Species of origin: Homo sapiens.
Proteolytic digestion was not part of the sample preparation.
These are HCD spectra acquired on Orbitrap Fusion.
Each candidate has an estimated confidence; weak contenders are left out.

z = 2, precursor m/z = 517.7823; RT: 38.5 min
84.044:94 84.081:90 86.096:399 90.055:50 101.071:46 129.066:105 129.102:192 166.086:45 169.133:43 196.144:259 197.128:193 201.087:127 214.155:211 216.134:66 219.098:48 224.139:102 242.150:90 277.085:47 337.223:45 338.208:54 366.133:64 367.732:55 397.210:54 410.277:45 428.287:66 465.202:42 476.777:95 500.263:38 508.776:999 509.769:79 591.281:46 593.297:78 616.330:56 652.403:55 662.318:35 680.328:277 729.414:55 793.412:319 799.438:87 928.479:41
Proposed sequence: QILSKVM(+15.99)EA [99%]
PTMs: oxidation on M7; Formula: C44H79N11O15S; Precursor mass error: +2.2 ppm; Cleavages seen: 7 of 8; Protein: Small subunit processome component 20 homolog (UTP20, O75691); Taxon: Homo sapiens; Residues whose order the peaks leave open: Q1-I2
Annotated peaks:
84.04	imm. E-18
84.08	imm. K-17
86.10	imm. L/I
90.06	y1
101.07	a1
201.09	y2-18
214.16	a2
216.13	int(SK)
219.10	y2
224.14	b2-18
242.15	b2
277.09	int(M(+15.99)E)
337.22	b3-18
338.21	b3-17
366.13	y3
397.21	y7^2+
428.29	int(LSKV)
465.20	y4
508.78	precursor-18^2+
593.30	y5
616.33	y6-64
652.40	b6-17
662.32	y6-18
680.33	y6
729.41	y7-64
793.41	y7
799.44	b7-17
928.48	b8-17